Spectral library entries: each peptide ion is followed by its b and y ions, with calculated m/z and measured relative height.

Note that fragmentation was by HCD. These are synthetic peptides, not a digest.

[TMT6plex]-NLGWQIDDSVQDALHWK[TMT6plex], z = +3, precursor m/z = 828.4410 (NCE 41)
344.213 33 b1+
350.211 20 y3++
376.276 68 y1+
457.297 24 b2+
514.319 59 b3+
562.355 100 y2+
699.414 40 y3+
700.398 49 b4+
812.498 7 y4+
883.535 6 y5+
941.541 9 b6+
998.562 4 y6+
1056.568 8 b7+
1126.621 2 y7+
1171.594 11 b8+
1258.627 7 b9+
1357.695 2 b10+
1600.781 1 b12+

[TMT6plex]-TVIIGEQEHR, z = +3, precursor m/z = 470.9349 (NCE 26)
156.593 3 y2++
175.119 8 y1+
285.143 4 y4++
312.178 12 y2+
331.218 2 b1+
349.664 4 y5++
378.175 22 y6++
430.286 44 b2+
434.717 14 y7++
441.220 13 y3+
543.370 100 b3+
569.279 22 y4+
618.843 2 b9++
656.454 16 b4+
698.322 10 y5+
713.476 14 b5+
755.343 56 y6+
842.518 6 b6+
868.427 10 y7+
1099.620 1 b8+

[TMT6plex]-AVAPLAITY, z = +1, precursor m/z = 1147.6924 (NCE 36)
283.129 4 y2+
301.207 65 b1+
400.276 100 b2+
471.313 92 b3+
568.366 13 b4+
681.450 30 b5+
752.487 25 b6+
865.571 4 b7+